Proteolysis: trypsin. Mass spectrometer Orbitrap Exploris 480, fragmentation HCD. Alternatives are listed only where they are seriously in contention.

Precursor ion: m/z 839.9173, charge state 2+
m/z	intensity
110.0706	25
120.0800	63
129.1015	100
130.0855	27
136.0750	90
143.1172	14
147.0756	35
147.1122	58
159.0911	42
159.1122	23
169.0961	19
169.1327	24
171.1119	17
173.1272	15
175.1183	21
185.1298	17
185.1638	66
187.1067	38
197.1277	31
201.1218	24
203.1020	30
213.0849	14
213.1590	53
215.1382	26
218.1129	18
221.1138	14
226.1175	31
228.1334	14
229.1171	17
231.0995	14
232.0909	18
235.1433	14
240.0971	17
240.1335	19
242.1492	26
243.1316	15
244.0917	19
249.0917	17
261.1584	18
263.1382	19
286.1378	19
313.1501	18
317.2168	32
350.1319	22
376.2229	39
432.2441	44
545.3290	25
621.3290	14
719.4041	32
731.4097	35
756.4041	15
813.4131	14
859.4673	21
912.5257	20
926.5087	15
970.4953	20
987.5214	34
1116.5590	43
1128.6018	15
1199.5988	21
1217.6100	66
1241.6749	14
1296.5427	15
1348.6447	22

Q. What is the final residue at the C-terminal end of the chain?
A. K (lysine).

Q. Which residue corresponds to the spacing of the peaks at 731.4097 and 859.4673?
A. The peaks are 128.0576 apart, matching glutamine (Q) with residue mass 128.0586.

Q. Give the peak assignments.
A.
* 147.1122 = y1 +K
* 317.2168 = y3 +GI
* 432.2441 = y4 +D
* 545.3290 = y5 +I
* 731.4097 = y6 +W
* 859.4673 = y7 +Q
* 987.5214 = y8 +Q
* 1116.5590 = y9 +E
* 1217.6100 = y10 +T
* 1348.6447 = y11 +M
* 187.1067 = b2 +VS
* 129.1015 = y1-H2O
* 130.0855 = y1-NH3
* 970.4953 = y8-NH3
* 1199.5988 = y10-H2O
* 169.0961 = b2-H2O
* 226.1175 = b3-H2O
* 313.1501 = b4-H2O
* 159.1122 = a2
* 232.0909 = int SGS
* 286.1378 = int IDG
* 159.0911 = Imm-W

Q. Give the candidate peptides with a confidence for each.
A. VSGSMTEQQWIDGIK
Confidence in the match: 0.90